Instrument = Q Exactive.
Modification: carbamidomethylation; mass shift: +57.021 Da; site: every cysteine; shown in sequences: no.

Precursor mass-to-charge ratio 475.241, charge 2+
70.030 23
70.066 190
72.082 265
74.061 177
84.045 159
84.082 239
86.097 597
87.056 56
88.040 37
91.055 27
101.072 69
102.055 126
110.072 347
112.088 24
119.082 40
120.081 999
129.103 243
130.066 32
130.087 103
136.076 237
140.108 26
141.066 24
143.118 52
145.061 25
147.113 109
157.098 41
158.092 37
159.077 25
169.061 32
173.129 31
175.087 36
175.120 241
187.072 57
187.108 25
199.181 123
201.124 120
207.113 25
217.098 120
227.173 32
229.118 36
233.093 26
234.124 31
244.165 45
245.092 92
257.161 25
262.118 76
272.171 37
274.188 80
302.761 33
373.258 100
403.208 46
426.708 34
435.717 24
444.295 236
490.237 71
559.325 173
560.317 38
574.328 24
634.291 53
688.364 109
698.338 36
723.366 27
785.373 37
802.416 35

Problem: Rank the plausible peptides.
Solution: FNEN(deam)AVVR
Probability: 99%

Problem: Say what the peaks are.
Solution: imm(V) at 72.082 | imm(E-H2O) at 84.045 | imm(N) at 87.056 | imm(E) at 102.055 | imm(R-NH3) at 112.088 | imm(F) at 120.081 | y_1-NH3 at 158.092 | y_1 at 175.120 | a_2 at 234.124 | b_2-NH3 at 245.092 | y_2-NH3 at 257.161 | b_2 at 262.118 | y_2 at 274.188 | y_3 at 373.258 | y_4 at 444.295 | y_5 at 559.325 | y_6 at 688.364 | y_7-NH3 at 785.373 | y_7 at 802.416

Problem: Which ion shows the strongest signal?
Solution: At m/z 120.081: imm(F), corresponding to the immonium ion of phenylalanine.

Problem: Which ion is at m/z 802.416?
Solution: For m/z 802.416, the assignment is y_7: the last 7 residues (NENAVVR), charge 1+.